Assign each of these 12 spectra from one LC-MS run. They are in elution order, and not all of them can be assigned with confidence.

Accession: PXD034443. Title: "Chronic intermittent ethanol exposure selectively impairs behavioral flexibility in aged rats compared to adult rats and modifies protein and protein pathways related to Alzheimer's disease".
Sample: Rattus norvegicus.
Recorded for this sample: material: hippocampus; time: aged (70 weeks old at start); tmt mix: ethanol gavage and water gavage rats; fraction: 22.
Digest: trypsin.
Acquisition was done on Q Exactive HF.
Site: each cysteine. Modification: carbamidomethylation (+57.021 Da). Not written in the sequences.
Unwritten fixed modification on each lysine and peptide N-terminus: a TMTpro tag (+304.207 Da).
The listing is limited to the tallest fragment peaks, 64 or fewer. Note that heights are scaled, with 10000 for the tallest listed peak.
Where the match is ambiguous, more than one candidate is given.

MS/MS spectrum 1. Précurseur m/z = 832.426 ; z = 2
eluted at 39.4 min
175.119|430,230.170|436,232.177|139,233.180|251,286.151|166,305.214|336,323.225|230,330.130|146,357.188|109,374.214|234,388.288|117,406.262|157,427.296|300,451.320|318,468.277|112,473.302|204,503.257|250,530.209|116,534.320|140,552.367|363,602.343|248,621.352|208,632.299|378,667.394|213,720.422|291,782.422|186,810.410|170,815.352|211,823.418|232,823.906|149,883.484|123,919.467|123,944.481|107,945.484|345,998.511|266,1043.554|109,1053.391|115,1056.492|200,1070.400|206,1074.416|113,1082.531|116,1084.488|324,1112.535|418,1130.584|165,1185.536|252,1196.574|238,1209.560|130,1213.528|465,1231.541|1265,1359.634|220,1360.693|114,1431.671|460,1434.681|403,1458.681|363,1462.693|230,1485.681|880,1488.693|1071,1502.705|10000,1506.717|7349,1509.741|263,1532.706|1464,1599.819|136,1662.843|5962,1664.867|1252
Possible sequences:
  YNYTSEEK + a sodium ion in place of a proton (+21.982 Da) (site open) - tentative
Precursor neutral mass: 1662.837 Da
Marked peaks: cleaved tag = 305.21 | y1 = 451.32 | b1 = 468.28 | parent-18(2+) = 823.42 | parent-17(2+) = 823.91 | y5 = 919.47 | a6 = 1056.49 | y6 = 1082.53 | b6 = 1084.49 | a7 = 1185.54 | y7 = 1196.57 | b7 = 1213.53

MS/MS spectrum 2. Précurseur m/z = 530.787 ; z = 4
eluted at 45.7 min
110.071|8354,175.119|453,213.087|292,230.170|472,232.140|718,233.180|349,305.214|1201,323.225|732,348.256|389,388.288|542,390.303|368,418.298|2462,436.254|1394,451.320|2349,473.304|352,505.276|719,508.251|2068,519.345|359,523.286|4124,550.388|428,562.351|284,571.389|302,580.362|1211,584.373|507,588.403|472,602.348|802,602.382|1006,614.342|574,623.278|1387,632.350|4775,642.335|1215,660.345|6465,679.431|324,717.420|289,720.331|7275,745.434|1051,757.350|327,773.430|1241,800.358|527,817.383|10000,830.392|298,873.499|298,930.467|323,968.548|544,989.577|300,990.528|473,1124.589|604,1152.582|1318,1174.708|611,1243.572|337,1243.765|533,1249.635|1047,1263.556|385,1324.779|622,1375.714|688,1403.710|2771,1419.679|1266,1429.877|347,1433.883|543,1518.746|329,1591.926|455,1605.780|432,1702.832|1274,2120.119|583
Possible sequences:
  LPSVGDQEPPGHEK + a sodium ion in place of a proton (+21.982 Da) (site open) - good
Precursor neutral mass: 2119.119 Da
Marked peaks: H immonium = 110.07 | cleaved tag = 305.21 | a1 = 390.30 | b1 = 418.30 | y5(2+) = 436.25 | y1 = 451.32 | y2-18 = 562.35 | y2 = 580.36 | b3-18 = 584.37 | b3 = 602.38 | y3 = 717.42 | y6 = 968.55 | a8 = 1124.59 | b8 = 1152.58 | b9 = 1249.64 | a11 = 1375.71 | b11 = 1403.71 | y10 = 1419.68 | y11 = 1518.75 | y12 = 1605.78 | y13 = 1702.83 | parent = 2120.12

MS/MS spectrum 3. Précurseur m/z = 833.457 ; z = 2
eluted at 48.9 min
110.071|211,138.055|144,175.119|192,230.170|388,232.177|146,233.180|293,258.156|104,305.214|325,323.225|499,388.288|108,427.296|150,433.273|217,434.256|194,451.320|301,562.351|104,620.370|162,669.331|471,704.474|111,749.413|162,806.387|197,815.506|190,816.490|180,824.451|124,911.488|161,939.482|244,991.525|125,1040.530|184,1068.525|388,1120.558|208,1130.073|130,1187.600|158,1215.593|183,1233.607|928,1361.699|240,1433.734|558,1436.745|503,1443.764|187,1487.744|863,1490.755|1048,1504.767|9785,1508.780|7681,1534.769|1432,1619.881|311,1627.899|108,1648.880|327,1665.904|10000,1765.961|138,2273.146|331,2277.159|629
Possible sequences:
  QINQEEFK and a sodium ion in place of a proton (+21.982 Da), position not fixed by the fragments - tentative
Precursor neutral mass: 1664.899 Da
Marked peaks: cleaved tag = 305.21 | b1 = 433.27 | y1 = 451.32 | parent-18(2+) = 824.45 | a5 = 911.49 | b5 = 939.48 | a6 = 1040.53 | b6 = 1068.53 | y6 = 1120.56 | a7 = 1187.60 | b7 = 1215.59 | parent = 1665.90

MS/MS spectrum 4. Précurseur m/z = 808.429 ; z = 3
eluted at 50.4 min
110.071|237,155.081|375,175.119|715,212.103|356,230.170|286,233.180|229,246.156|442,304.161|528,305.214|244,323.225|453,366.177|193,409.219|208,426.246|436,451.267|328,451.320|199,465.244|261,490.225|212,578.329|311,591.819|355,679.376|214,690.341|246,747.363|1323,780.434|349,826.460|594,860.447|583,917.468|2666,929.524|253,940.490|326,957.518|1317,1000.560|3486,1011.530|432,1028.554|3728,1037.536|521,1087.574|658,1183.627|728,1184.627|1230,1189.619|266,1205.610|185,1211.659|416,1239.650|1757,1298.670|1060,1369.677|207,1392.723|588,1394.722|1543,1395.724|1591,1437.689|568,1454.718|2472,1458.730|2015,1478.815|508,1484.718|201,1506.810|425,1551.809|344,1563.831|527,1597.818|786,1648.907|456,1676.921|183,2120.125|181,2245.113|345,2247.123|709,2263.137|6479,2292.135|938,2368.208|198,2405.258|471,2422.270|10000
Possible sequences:
  RGGGGPGGGAPGGPGLGLGSLGEER - firm
Backbone bonds with an ion: 13 of 24; Taxon: Rattus norvegicus; Precursor neutral mass: 2422.265 Da
Marked peaks: y1 = 175.12 | int(GGP) = 212.10 | y2 = 304.16 | cleaved tag = 305.21 | int(PGGPG) = 366.18 | y4 = 490.23 | b12(2+) = 591.82 | y6 = 690.34 | y7 = 747.36 | y8 = 860.45 | y9 = 917.47 | a9 = 929.52 | b9-17 = 940.49 | b9 = 957.52 | a10 = 1000.56 | b10-17 = 1011.53 | b10 = 1028.55 | y11 = 1087.57 | y12 = 1184.63 | a13 = 1211.66 | b13 = 1239.65 | y14 = 1298.67 | y15 = 1395.72 | a16 = 1478.82 | b16 = 1506.81 | b17 = 1563.83 | b18 = 1676.92 | b23 = 2120.13

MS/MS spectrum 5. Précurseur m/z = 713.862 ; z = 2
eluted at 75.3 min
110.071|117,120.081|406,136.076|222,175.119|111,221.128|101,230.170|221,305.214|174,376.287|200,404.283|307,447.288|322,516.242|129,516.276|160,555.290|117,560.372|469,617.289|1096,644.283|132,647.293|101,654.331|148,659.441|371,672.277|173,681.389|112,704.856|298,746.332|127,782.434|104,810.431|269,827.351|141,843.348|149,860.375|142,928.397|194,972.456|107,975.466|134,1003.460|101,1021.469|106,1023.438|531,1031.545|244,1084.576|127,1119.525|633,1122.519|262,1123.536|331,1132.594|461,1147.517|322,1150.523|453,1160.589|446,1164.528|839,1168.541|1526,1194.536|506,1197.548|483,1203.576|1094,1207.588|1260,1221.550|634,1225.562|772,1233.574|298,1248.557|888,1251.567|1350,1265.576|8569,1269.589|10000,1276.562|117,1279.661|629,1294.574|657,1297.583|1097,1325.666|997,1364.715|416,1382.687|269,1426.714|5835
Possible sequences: no confident match
Precursor neutral mass: 1425.709 Da

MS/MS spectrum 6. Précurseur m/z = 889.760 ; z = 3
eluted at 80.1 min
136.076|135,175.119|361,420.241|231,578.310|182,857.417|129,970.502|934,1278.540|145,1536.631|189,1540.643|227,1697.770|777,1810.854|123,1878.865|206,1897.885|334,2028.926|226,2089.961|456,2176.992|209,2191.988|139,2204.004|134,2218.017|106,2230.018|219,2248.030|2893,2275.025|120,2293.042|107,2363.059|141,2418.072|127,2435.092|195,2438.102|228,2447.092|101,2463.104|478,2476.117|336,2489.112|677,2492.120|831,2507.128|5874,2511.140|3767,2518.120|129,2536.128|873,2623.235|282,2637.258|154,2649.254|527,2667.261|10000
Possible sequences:
  DASPGGPGGPGFASTDISMYTLSR plus a sodium ion in place of a proton (+21.982 Da), site not determined - tentative
Precursor neutral mass: 2666.258 Da
Marked peaks: Y immonium = 136.08 | y1 = 175.12 | b1 = 420.24 | b3 = 578.31 | y7 = 857.42 | y8 = 970.50 | b16 = 1697.77 | b17 = 1810.85 | y18 = 1878.87 | b18 = 1897.89 | b19 = 2028.93 | y21 = 2089.96 | y22 = 2176.99 | b20 = 2191.99 | y23-18 = 2230.02 | y23 = 2248.03 | b21-18 = 2275.03 | b21 = 2293.04 | parent = 2667.26

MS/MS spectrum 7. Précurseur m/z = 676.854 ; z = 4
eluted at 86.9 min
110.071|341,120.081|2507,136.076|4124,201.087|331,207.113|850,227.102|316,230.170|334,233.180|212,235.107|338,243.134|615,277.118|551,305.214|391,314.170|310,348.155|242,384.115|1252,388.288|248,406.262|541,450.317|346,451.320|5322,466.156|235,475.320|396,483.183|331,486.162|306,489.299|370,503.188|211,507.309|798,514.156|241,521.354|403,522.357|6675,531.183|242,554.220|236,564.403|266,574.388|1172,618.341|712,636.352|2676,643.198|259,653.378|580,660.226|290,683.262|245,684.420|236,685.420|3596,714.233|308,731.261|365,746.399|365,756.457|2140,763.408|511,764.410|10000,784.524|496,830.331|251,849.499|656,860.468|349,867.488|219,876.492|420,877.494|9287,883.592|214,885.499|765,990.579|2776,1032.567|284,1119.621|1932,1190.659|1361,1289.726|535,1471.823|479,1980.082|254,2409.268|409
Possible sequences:
  TTEQLIEAVNN[Ammonia-loss]GDFEAYAK - speculative
  TTEQLIEAVN[Ammonia-loss]NGDFEAYAK - speculative
Precursor neutral mass: 2703.387 Da
Marked peaks, assuming the first: F immonium = 120.08 | Y immonium = 136.08 | int(EA) = 201.09 | int(AY-28) = 207.11 | int(AY) = 235.11 | int(IE) = 243.13 | int(FE) = 277.12 | cleaved tag = 305.21 | int(IEA) = 314.17 | int(FEA) = 348.16 | int(NN[Ammonia-loss]GD) = 384.12 | b1 = 406.26 | y1 = 451.32 | b2-18 = 489.30 | b2 = 507.31 | y2 = 522.36 | b3-18 = 618.34 | b3 = 636.35 | y3 = 685.42 | b4-18 = 746.40 | y4 = 756.46 | b4 = 764.41 | a5 = 849.50 | b5-17 = 860.47 | y5-18 = 867.49 | b5 = 877.49 | y5 = 885.50 | b6 = 990.58 | y6 = 1032.57 | b7 = 1119.62 | b8 = 1190.66 | b9 = 1289.73

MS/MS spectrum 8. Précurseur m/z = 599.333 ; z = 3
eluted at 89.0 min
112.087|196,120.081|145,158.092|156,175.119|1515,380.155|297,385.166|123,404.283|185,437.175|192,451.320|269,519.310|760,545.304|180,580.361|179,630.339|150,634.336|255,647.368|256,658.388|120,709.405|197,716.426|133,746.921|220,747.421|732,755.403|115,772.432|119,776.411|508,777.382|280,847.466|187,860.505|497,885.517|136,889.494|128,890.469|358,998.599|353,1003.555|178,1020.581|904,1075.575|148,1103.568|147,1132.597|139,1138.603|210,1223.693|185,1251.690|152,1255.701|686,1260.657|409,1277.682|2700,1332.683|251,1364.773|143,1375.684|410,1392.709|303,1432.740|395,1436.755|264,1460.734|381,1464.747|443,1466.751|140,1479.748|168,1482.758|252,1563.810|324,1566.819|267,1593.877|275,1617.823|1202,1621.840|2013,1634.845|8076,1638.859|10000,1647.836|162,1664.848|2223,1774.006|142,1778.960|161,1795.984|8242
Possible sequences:
  VDQEIINIIQER plus a sodium ion in place of a proton (+21.982 Da), site not determined - good
Taxon: Rattus norvegicus; Precursor neutral mass: 1794.977 Da
Marked peaks: R-17 immonium = 112.09 | y1-17 = 158.09 | y1 = 175.12 | b1 = 404.28 | b2 = 519.31 | y4 = 545.30 | b3-17 = 630.34 | b3 = 647.37 | y5 = 658.39 | y6-17 = 755.40 | y6 = 772.43 | y7 = 885.52 | y8 = 998.60 | y9-17 = 1132.60 | b7 = 1138.60 | a8 = 1223.69 | b8 = 1251.69 | y10-17 = 1260.66 | y10 = 1277.68 | b9 = 1364.77 | y11-17 = 1375.68 | y11 = 1392.71 | parent = 1795.98

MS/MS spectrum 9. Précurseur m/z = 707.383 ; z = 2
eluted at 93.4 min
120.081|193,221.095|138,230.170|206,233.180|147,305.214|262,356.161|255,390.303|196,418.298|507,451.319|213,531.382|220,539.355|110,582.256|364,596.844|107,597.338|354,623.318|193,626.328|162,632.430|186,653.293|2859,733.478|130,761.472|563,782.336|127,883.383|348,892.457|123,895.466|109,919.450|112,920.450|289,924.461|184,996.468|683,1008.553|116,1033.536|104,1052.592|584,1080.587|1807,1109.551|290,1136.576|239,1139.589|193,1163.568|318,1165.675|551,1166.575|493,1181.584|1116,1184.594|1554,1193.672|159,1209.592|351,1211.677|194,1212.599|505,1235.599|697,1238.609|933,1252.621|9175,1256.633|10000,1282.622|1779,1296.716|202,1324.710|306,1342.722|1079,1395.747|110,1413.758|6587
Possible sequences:
  LITEPAEIMA + a sodium ion in place of a proton (+21.982 Da) (site open) - good
Taxon: Rattus norvegicus; Precursor neutral mass: 1412.751 Da
Marked peaks: y2 = 221.10 | cleaved tag = 305.21 | a1 = 390.30 | b1 = 418.30 | b2 = 531.38 | b3 = 632.43 | y6 = 653.29 | a4 = 733.48 | b4 = 761.47 | y7 = 782.34 | y8 = 883.38 | y9 = 996.47 | a7 = 1052.59 | b7 = 1080.59 | a8 = 1165.68 | b8 = 1193.67 | a9 = 1296.72 | b9 = 1324.71 | parent = 1413.76

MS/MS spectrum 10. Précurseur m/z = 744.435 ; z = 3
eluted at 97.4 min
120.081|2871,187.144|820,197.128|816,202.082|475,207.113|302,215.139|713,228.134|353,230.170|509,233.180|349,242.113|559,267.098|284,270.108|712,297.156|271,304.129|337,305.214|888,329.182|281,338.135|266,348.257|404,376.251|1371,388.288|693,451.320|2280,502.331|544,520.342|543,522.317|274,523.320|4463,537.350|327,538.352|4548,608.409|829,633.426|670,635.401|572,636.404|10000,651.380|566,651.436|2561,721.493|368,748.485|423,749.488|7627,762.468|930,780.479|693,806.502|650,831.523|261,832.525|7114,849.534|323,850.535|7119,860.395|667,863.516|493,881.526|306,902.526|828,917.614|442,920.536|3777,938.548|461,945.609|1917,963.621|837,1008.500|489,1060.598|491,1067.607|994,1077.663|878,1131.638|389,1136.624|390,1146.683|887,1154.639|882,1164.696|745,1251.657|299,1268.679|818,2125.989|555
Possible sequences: not identified
Precursor neutral mass: 2230.283 Da

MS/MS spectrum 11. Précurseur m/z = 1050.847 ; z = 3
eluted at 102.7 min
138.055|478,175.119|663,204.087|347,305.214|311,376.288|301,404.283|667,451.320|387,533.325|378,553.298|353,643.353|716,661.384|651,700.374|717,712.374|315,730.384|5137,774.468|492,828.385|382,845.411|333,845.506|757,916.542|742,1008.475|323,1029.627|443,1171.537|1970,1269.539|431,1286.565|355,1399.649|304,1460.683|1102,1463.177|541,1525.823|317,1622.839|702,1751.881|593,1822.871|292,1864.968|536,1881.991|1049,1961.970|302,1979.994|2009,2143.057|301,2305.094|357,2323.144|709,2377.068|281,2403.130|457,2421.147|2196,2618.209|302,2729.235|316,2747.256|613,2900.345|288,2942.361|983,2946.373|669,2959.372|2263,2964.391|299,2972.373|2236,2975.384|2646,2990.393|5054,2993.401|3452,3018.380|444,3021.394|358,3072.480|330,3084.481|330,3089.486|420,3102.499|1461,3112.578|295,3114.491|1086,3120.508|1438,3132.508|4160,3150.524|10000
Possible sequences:
  VEQIAAIAQELNELDYYDSPSVNAR and a calcium ion in place of two protons (+37.947 Da), position not fixed by the fragments - good
Taxon: Rattus norvegicus; Precursor neutral mass: 3149.519 Da
Marked peaks: y1 = 175.12 | cleaved tag = 305.21 | a1 = 376.29 | b1 = 404.28 | b2 = 533.33 | y6 = 643.35 | b3 = 661.38 | y7-18 = 712.37 | y7 = 730.38 | b4 = 774.47 | y8-17 = 828.39 | y8 = 845.41 | b5 = 845.51 | b6 = 916.54 | y9 = 1008.48 | b7 = 1029.63 | y10 = 1171.54 | y11-17 = 1269.54 | y11 = 1286.57 | y12 = 1399.65 | b12 = 1622.84 | b13 = 1751.88 | b14 = 1864.97 | b15-18 = 1961.97 | b15 = 1979.99 | b16 = 2143.06 | y21 = 2377.07 | b18-18 = 2403.13 | b18 = 2421.15 | y23 = 2618.21 | y24-18 = 2729.24 | y24 = 2747.26 | b24-17 = 2959.37 | parent = 3150.52

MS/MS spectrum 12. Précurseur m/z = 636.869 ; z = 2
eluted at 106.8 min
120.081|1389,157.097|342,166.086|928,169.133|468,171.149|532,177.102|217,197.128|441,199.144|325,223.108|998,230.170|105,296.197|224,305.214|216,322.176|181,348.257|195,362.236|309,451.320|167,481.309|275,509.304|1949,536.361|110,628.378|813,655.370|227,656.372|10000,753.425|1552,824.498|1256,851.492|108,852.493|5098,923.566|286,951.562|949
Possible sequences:
  GFFPVVVGF - firm
Backbone bonds with an ion: 8 of 8; Taxon: Rattus norvegicus; Precursor neutral mass: 1271.723 Da
Marked peaks: F immonium = 120.08 | int(VG) = 157.10 | y1 = 166.09 | int(PV-28) = 169.13 | int(VV-28) = 171.15 | int(PV) = 197.13 | int(VV) = 199.14 | y2 = 223.11 | int(PVV) = 296.20 | cleaved tag = 305.21 | y3 = 322.18 | b1 = 362.24 | a2 = 481.31 | b2 = 509.30 | a3 = 628.38 | b3 = 656.37 | b4 = 753.43 | a5 = 824.50 | b5 = 852.49 | a6 = 923.57 | b6 = 951.56